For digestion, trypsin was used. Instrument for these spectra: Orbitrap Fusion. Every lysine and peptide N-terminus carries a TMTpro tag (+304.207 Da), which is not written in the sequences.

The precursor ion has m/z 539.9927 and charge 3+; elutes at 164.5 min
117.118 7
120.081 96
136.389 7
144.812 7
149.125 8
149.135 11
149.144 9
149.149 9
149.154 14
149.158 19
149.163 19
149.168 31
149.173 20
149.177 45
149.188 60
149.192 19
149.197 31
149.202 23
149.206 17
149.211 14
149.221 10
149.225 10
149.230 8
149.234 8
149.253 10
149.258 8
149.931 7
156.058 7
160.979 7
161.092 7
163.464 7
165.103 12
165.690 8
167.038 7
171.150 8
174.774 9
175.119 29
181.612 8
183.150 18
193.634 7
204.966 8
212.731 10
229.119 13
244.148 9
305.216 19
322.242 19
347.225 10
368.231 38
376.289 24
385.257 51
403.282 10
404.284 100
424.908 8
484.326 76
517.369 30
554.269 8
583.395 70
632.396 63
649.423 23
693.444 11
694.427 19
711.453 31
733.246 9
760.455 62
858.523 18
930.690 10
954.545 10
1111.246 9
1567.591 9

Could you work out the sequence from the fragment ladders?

Since the precursor at m/z 539.9927 has charge 3+, its neutral mass is 1616.956 Da.

With water plus a proton (19.018) as the starting point, the y ladder from the C-terminus reads:
y1 175.119: +156.101 = R
y3 385.257: +210.138 = a mass that would fit L/I + P
y4 484.326: +99.069 = V
y5 583.395: +99.069 = V
y6 711.453: +128.058 = Q
y7 858.523: +147.070 = F
How far from the last y ion to MH+? 759.44 = an unresolved gap

Here is the b series, read from the N-terminus and starting from a proton (1.007):
b1 404.284: +403.277 = V with the terminal +304.21
b2 517.369: +113.085 = L/I
b3 632.396: +115.027 = D
b4 760.455: +128.059 = Q

Sequence with mass gaps: VLDQFQVV<210.138>R. Any L could be I.

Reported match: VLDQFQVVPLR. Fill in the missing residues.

- PL: calculated 210.137, observed 210.138
The peptide's calculated mass is 1616.957 Da.

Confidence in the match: high, 99%
Peak annotations: 175.12 -> y1, 385.26 -> y3, 484.33 -> y4, 583.40 -> y5, 711.45 -> y6, 858.52 -> y7, 404.28 -> b1, 517.37 -> b2, 632.40 -> b3, 760.46 -> b4, 368.23 -> y3-NH3, 694.43 -> y6-NH3, 376.29 -> a1, 229.12 -> LD internal, 120.08 -> immonium F, 305.22 -> cleaved tag